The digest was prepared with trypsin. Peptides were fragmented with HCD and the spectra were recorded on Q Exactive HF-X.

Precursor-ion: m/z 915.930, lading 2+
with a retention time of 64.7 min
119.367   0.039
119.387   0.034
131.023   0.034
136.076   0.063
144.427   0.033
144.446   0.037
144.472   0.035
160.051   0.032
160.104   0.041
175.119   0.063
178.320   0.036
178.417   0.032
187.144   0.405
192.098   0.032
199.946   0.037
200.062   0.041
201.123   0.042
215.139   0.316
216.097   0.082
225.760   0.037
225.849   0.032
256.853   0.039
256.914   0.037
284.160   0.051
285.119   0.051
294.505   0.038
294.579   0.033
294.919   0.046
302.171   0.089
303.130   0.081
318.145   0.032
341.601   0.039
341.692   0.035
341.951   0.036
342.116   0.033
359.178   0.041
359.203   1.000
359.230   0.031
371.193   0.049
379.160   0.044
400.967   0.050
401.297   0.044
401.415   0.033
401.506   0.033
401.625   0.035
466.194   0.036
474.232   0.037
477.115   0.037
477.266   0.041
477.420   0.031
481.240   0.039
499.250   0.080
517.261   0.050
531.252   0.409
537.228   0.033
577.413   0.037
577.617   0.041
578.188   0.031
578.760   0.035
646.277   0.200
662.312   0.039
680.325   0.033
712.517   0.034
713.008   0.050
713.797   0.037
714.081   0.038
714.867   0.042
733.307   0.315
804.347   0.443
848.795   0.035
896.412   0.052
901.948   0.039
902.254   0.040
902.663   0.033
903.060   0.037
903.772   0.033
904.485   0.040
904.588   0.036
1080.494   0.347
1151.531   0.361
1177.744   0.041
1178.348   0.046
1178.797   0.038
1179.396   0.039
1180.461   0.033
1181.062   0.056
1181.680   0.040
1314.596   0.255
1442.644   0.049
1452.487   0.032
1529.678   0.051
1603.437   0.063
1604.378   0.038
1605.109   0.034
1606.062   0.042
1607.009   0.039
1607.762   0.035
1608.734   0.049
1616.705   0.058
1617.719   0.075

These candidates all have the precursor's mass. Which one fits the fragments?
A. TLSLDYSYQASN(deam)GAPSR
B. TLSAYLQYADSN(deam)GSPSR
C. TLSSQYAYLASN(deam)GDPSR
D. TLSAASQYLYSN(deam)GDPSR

Choose C, TLSSQYAYLASN(deam)GDPSR.

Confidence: 99%
Matched peaks:
m/z 136.076: imm(Y)
m/z 175.119: y1
m/z 187.144: a2
m/z 201.123: internal-LS
m/z 215.139: b2
m/z 216.097: internal-SQ
m/z 284.160: b3-H2O
m/z 285.119: internal-SSQ-H2O
m/z 302.171: b3
m/z 303.130: internal-SSQ
m/z 359.203: y3
m/z 371.193: b4-H2O
m/z 379.160: internal-SQY
m/z 466.194: internal-SSQY
m/z 474.232: y4
m/z 499.250: b5-H2O
m/z 517.261: b5
m/z 531.252: y5
m/z 646.277: y6
m/z 662.312: b6-H2O
m/z 680.325: b6
m/z 733.307: y7
m/z 804.347: y8
m/z 896.412: b8-H2O
m/z 1080.494: y10
m/z 1151.531: y11
m/z 1314.596: y12
m/z 1442.644: y13
m/z 1529.678: y14
m/z 1616.705: y15
m/z 1617.719: y15 isotope